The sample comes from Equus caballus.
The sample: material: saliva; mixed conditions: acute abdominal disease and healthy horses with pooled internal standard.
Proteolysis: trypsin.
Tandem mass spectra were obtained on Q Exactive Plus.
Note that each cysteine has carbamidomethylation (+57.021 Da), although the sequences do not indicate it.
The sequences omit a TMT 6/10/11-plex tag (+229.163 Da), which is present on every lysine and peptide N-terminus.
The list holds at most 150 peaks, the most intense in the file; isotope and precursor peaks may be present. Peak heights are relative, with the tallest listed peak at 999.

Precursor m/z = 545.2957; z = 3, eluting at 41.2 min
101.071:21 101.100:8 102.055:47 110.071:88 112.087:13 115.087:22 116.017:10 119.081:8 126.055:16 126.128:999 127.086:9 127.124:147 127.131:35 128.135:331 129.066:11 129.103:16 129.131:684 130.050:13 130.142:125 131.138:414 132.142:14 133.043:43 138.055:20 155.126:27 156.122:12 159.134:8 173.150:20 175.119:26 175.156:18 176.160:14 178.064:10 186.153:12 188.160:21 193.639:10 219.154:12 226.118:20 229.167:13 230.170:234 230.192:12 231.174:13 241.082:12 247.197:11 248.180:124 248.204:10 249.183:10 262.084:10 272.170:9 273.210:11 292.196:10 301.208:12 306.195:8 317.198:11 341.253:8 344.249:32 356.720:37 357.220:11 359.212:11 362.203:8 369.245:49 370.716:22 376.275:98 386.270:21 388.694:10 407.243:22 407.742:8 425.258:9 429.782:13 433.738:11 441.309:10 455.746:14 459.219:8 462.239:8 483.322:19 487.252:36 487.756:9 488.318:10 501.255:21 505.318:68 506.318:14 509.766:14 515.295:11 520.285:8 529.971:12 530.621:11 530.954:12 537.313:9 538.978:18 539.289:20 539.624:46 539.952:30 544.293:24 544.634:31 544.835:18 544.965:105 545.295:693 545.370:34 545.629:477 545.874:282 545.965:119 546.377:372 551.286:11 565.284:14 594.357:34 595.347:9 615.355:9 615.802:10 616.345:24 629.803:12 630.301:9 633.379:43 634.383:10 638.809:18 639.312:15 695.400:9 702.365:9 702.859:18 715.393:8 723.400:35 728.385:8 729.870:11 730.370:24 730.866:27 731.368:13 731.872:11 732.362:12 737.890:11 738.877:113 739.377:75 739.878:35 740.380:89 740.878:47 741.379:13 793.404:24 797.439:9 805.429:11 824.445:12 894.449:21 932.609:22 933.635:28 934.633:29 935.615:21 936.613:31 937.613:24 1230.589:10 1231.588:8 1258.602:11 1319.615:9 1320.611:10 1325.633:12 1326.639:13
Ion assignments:
376.28: y1 +K
505.32: y2 +E
633.38: y3 +Q
793.40: y4 +C
894.45: y5 +T
386.27: b1 +R
193.64: b1 2+
483.32: b2 +P
306.20: b3 2+ +Q
370.72: b4 2+ +E
501.26: b6 2+ +TC
565.28: b7 2+ +Q
1258.60: b8 +E
629.80: b8 2+
616.35: y3-NH3
388.69: y4-NH3 2+
1230.59: y8-H2O
615.80: y8-H2O 2+
594.36: b3-NH3
723.40: b4-NH3
362.20: b4-NH3 2+
824.45: b5-NH3
539.29: parent-H2O 3+
539.62: parent-NH3 3+
545.30: parent 3+
101.07: Imm-Q
102.06: Imm-E
112.09: Imm-R-NH3
133.04: Imm-C(cam)
230.17: intact tag
126.13: reporter ion
127.12: reporter ion
127.13: reporter ion
128.14: reporter ion
129.13: reporter ion
130.14: reporter ion
131.14: reporter ion
132.14: reporter ion 13C
231.17: intact tag 13C
506.32: y2 13C
545.63: parent 3+ 13C
545.97: parent 3+ 13C2
630.30: b8 2+ 13C
634.38: y3 13C
1231.59: y8-H2O 13C
Candidates, best first:
1. RPQETCQEK - confident
Modified residues: only the fixed ones
Chemical formula: C62[13C]8H118N18[15N]2O22S
Precursor error: -0.4 ppm
Share of listed intensity explained: 64%
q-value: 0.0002
Protein: Fc gamma binding protein (FCGBP, A0A3Q2I7S8)
Protein positions: 1350-1358
Measured neutral mass: 1632.865 Da